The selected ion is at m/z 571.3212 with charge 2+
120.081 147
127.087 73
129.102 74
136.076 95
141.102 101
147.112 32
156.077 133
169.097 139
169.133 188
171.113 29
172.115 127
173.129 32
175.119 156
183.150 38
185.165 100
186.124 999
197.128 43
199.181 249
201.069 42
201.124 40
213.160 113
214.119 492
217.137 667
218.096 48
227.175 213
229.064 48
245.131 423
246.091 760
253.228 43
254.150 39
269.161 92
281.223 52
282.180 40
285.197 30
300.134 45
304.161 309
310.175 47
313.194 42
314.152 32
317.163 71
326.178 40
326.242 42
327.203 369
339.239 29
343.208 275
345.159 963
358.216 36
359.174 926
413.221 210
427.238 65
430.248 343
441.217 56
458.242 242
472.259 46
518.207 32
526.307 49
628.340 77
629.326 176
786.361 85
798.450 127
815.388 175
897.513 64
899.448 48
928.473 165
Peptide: FPVGIAVDPAR (almost certain, 99%)
Mods: none; Theoretical neutral mass: 1140.6291 Da; Precursor error: -1.1 ppm; Backbone bonds with an ion: 6 of 10; Species: Mus musculus; Measured neutral mass: 1140.628 Da; Termini: one end was not made by the enzyme; Order taken from the database: F1-P2, G4-I5, A6-V7, P9-A10
Assignments:
imm. F: 120.081
y1: 175.119
a2: 217.137
b2: 245.131
internal PVG: 254.150
y3-NH3: 326.178
y3: 343.208
y4-NH3: 441.217
y4: 458.242
y6: 628.340
y8: 798.450
y9: 897.513

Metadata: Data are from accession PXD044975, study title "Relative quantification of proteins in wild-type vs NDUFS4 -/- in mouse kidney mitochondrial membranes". The sample under study is from Mus musculus. Digestion enzyme: trypsin. Fragmentation by HCD; spectra measured on Q Exactive HF.